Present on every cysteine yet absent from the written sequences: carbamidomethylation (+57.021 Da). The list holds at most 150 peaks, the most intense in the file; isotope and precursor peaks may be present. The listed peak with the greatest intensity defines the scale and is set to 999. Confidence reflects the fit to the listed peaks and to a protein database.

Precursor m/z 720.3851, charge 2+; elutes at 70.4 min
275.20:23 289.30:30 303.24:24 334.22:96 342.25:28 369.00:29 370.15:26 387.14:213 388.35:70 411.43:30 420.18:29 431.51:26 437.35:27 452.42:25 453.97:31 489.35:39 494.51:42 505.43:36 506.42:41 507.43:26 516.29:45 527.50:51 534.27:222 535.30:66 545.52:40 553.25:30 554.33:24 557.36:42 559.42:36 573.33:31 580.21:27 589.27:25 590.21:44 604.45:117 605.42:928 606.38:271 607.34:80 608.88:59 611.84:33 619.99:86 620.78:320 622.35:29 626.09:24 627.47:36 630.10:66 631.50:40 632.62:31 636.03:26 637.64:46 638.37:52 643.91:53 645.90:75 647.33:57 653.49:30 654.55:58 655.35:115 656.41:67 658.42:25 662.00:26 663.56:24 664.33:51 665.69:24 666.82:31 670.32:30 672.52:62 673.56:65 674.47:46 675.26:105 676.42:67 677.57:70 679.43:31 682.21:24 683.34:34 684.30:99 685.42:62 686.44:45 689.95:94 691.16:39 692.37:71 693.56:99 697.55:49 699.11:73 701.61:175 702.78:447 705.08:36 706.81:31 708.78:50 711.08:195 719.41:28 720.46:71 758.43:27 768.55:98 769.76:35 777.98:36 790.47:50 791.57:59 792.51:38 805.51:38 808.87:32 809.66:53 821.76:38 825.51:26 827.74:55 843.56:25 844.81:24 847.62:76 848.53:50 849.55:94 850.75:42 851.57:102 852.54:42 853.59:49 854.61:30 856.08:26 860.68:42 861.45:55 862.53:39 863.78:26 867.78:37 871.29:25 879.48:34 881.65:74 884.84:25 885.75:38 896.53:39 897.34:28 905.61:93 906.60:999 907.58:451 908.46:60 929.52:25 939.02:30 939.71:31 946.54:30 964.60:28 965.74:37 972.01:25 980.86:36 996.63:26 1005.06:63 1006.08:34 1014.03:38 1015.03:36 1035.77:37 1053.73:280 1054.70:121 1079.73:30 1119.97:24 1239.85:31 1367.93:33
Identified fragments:
387.14: b3
516.29: b4-H2O
534.27: b4
535.30: b4 iso1
620.78: y10²⁺
906.60: y8
907.58: y8 iso1
946.54: b8
1053.73: y9
1054.70: y9 iso1
Ranked matches:
- SLWFPSDLAELR[Label:13C(6)] (99%)
Theoretical neutral mass: 1438.7552 Da; Precursor mass error: +0.3 ppm; Matched intensity: 25%; Cleavages seen: 4 of 11; From protein: Transmembrane protein 41A (TMEM41A, Q96HV5); Location: 41-52; Protein's organism: Homo sapiens; Observed mass: 1438.756 Da

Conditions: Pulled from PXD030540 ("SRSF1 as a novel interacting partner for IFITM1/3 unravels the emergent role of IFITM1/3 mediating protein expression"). The analysed material came from Homo sapiens. Experimental condition: strain: SiHa; material: cell lysate streptavidin pull-down eluate; time: 24 h after transfection; extract: streptavidin affinity purification; silac mix: SBP-IFITM1 pull-down vs SBP-empty vector pull-down. Digestion enzyme: trypsin. Mass spectrometer LTQ Orbitrap Elite, fragmentation CID. Fragment m/z values are accurate only to about 0.5.